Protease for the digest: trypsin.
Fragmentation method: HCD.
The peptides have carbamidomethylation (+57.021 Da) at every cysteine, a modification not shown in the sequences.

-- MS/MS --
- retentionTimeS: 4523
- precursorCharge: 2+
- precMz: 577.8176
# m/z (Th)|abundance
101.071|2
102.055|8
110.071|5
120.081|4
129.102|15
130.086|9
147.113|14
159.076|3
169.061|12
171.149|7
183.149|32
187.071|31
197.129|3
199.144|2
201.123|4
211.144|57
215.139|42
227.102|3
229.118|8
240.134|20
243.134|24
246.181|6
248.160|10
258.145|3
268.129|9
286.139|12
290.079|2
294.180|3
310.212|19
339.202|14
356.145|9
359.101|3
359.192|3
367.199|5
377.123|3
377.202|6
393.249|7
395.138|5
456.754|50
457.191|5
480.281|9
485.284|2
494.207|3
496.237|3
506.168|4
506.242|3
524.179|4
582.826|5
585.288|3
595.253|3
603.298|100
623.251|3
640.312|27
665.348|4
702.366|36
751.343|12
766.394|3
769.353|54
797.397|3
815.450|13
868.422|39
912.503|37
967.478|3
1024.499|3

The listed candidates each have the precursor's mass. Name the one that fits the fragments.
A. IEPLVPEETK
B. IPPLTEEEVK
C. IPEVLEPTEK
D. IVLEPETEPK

Answer: A
b and y ions matched: 10 for A, 3 for B, 5 for C and 2 for D.

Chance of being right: 99%
Peak identities: imm E 102.055, y1-H2O 129.102, y1-NH3 130.086, y1 147.113, int PL-CO 183.149, int VP 197.129, int PL 211.144, a2 215.139, int EP 227.102, b2 243.134, y2 248.160, int PLV 310.212, int PEE 356.145, y3-H2O 359.192, y3 377.202, y8^2 456.754, int PEET 457.191, y4 506.242, y5-H2O 585.288, y5 603.298, int PLVPEE 665.348, y6 702.366, y7 815.450, y8 912.503